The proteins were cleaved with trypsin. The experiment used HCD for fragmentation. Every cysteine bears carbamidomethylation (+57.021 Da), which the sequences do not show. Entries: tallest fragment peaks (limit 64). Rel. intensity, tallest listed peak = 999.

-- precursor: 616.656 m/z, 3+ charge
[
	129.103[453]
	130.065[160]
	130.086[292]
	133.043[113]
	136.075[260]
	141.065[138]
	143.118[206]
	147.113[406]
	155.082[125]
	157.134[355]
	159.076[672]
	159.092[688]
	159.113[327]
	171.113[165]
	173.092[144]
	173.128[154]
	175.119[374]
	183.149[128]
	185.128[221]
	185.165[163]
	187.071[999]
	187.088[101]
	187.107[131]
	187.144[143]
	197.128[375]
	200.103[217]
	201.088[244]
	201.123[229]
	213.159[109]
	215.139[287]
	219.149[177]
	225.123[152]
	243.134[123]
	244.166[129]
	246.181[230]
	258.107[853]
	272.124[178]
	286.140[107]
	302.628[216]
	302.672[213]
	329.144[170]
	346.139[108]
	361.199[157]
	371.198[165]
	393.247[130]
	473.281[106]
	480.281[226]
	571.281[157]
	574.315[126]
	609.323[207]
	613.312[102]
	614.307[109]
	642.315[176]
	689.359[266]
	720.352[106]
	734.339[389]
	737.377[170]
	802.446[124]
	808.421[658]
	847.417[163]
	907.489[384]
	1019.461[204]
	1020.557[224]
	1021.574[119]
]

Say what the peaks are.
m/z 129.10: y1-H2O
m/z 130.09: y1-NH3
m/z 143.12: VA-CO internal
m/z 147.11: y1
m/z 157.13: AI-CO internal
m/z 159.08: a2
m/z 159.09: imm W
m/z 171.11: VA internal
m/z 173.09: AE-CO internal
m/z 185.13: AI internal
m/z 185.17: LV-CO internal
m/z 187.07: b2
m/z 197.13: y3++
m/z 200.10: AQ internal
m/z 201.09: AE internal
m/z 213.16: LV internal
m/z 246.18: y2
m/z 258.11: b3
m/z 272.12: AEA internal
m/z 329.14: AQE internal
m/z 371.20: b4
m/z 393.25: y3
m/z 480.28: y4
m/z 609.32: y5
m/z 642.32: b7
m/z 720.35: y6-NH3
m/z 737.38: y6
m/z 808.42: y7
m/z 907.49: y8
m/z 1020.56: y9

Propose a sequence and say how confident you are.
  DAAIAEAWLVAQESFVK | high

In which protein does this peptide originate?
Spectrin beta chain (EmuJ_000849000, A0A068YF82), residues 2022 to 2038.

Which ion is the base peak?
Peak at m/z 187.071, assigned b2: the first 2 residues (DA), charge 1+.

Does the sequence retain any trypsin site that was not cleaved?
It has none.